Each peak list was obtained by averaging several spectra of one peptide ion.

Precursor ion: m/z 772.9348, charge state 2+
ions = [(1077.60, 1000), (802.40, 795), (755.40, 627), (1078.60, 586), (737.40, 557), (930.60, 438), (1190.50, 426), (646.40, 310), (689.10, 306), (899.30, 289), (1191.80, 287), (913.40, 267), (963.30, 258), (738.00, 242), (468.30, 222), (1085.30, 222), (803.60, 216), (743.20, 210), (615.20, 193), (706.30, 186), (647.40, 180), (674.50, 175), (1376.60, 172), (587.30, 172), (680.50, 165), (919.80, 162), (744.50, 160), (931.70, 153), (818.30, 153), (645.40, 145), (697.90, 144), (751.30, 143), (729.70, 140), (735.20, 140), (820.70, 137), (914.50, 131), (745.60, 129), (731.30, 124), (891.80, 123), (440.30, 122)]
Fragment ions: 646.40 -> y5+, 802.40 -> y7+ +GV, 930.60 -> y8+ +Q, 1077.60 -> y9+ +F, 1190.50 -> y10+ +L, 1376.60 -> y11+ +W, 689.10 -> y11++, 737.40 -> y12++ +P, 468.30 -> b4+, 615.20 -> b5+ +F, 743.20 -> b6+ +Q, 899.30 -> b8+ +GV, 1085.30 -> b9+ +W, 913.40 -> y8-NH3+, 587.30 -> a5+, 803.60 -> y7+ M+1, 914.50 -> y8-NH3+ M+1, 931.70 -> y8+ M+1, 1078.60 -> y9+ M+1
Ranking:
* APWLFQGVWSIIK | very strong, 99%
Mods: none | Chemical formula: C78H113N17O16 | Backbone bonds with an ion: 8 of 12

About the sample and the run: Origin (species): Schizosaccharomyces pombe. The fragments were produced by CID. Fragment tolerance: 0.5 m/z.